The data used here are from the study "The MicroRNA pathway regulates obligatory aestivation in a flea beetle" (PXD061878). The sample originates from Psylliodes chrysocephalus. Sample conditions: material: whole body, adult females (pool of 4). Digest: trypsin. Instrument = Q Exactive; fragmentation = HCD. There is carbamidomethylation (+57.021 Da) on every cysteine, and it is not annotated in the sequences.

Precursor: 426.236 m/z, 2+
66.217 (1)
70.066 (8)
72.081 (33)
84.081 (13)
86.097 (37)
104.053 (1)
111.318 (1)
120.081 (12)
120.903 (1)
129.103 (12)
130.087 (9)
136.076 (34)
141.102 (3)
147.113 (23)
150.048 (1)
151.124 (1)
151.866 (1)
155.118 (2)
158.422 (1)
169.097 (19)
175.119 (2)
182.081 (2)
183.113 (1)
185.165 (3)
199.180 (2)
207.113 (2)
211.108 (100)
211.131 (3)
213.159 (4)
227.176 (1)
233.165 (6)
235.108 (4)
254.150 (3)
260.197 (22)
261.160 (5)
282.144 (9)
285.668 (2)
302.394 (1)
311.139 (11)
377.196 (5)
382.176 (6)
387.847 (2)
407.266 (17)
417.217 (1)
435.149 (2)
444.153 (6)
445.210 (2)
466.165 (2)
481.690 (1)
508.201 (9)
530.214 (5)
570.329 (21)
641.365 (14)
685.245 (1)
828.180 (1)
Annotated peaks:
| m/z | ion |
|---|---|
| 147.113 | y1 +K |
| 260.197 | y2 +L |
| 407.266 | y3 +F |
| 570.329 | y4 +Y |
| 285.668 | y4++ |
| 641.365 | y5 +A |
| 211.108 | b2 +LN(-nh3) |
| 282.144 | b3 +A |
| 445.210 | b4 +Y |
| 129.103 | y1-H2O |
| 130.087 | y1-NH3 |
| 183.113 | a2 |
| 254.150 | a3 |
| 207.113 | int AY-CO |
| 233.165 | int FL-CO |
| 235.108 | int AY |
| 261.160 | int FL |
| 311.139 | int YF |
| 382.176 | int AYF |
| 84.081 | imm. K-NH3 |
| 86.097 | imm. L/I |
| 120.081 | imm. F |
| 136.076 | imm. Y |
ID: LN(-nh3)AYFLK
Conf.: 0.75
Could also be: other, 0.25